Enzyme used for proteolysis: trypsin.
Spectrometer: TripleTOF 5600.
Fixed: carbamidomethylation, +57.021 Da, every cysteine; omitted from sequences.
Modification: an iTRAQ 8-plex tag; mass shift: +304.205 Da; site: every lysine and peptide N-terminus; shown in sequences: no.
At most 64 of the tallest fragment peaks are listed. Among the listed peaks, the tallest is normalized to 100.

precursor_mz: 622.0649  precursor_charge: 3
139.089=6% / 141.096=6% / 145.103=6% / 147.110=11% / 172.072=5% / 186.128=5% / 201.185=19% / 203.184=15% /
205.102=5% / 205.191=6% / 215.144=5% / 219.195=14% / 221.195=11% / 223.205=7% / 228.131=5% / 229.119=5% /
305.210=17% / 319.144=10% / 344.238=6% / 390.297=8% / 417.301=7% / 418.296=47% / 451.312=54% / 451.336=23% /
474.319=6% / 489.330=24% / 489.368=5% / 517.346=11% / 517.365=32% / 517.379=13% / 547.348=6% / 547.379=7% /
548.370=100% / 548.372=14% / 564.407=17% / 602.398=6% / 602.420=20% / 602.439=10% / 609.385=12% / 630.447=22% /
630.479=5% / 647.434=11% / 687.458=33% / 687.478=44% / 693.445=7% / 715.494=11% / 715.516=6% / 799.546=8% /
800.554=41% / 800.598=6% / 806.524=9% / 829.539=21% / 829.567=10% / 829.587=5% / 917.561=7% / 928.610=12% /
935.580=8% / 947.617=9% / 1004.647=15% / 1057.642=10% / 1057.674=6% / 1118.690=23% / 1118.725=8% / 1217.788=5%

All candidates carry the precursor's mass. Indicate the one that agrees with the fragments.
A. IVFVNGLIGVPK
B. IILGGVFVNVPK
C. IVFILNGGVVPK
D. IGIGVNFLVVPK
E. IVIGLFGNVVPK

Candidate E: IVIGLFGNVVPK. Matches (b and y ions) = 5 for A, 5 for B, 7 for C, 5 for D and 12 for E.

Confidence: 99%
Peak labels: 172.072: GN internal, 305.210: whole tag, 390.297: a1, 418.296: b1, 451.312: y1, 489.368: a2, 517.365: b2, 548.370: y2, 630.447: b3, 647.434: y3, 687.478: b4, 800.554: b5, 917.561: y6, 947.617: b6, 1004.647: b7, 1118.690: b8
Probably co-isolated: IALLNVELELK, charge 3, m/z 621.73; its peaks: 489.330: b2, 602.420: b3, 693.445: y3, 806.524: y4, 829.539: b5, 928.610: b6